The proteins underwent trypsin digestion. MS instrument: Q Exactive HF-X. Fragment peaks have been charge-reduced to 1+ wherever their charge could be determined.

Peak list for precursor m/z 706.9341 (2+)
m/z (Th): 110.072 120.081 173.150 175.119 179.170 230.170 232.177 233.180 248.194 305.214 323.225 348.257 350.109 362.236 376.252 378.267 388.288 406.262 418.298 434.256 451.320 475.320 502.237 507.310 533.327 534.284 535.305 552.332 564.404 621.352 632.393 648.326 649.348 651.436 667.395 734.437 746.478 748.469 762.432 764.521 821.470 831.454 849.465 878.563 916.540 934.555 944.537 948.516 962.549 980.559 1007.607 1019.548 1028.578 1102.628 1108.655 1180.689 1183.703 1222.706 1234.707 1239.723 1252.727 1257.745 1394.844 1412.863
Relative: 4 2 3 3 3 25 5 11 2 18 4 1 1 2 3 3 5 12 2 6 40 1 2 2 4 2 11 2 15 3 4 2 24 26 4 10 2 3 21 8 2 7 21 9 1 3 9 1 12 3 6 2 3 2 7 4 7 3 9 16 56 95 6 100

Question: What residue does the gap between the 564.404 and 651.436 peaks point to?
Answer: Delta = 87.032; match: serine (S) (residue mass 87.032).

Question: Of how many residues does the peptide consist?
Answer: 7 residues in total.

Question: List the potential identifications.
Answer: (tmtpro)-TENLSLK(tmtpro) - 0.99

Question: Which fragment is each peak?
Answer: 305.214 (intact tag); 378.267 (a1); 406.262 (b1); 451.320 (y1); 507.310 (a2); 535.305 (b2); 564.404 (y2); 621.352 (a3); 649.348 (b3); 651.436 (y3); 734.437 (a4); 762.432 (b4); 764.521 (y4); 821.470 (a5); 831.454 (b5-18); 849.465 (b5); 878.563 (y5); 934.555 (a6); 944.537 (b6-18); 962.549 (b6); 1007.607 (y6); 1412.863 (parent)